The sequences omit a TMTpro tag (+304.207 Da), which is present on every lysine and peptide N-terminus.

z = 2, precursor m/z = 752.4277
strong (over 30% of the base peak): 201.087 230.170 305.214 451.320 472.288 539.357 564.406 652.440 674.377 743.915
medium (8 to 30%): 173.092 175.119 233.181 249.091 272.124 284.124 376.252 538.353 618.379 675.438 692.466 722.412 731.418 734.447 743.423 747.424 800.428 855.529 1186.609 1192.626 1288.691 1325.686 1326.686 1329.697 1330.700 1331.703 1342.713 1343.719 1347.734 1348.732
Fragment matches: 175.119 = y1+ +R; 472.288 = y4+ +PSL; 376.252 = b1+ +A; 618.379 = b3+ +LE; 747.424 = b4+ +E; 743.423 = parent-H2O++; 743.915 = parent-NH3++; 305.214 = intact tag
Call: ALEEERPSLR
How sure: high
Other candidates: none close
Formula: C58[13C]7H111N17[15N]2O21
Calculated monoisotopic mass: 1502.8377 Da
Mass error: +2.1 ppm
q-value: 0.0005
From protein: Ribonuclease inhibitor (Rnh1, Q91VI7)
Position in protein: 444-453
Organism: Mus musculus
Residues the ladder does not order: L2-E3, E5-R6, P7-L9

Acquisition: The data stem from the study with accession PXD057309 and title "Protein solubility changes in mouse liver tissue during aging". Material from Mus musculus was analysed. Experimental condition: run type: fraction series; material: liver; fraction: 15. The protease here was trypsin. Peptides were fragmented with HCD and the spectra were recorded on Orbitrap Exploris 480.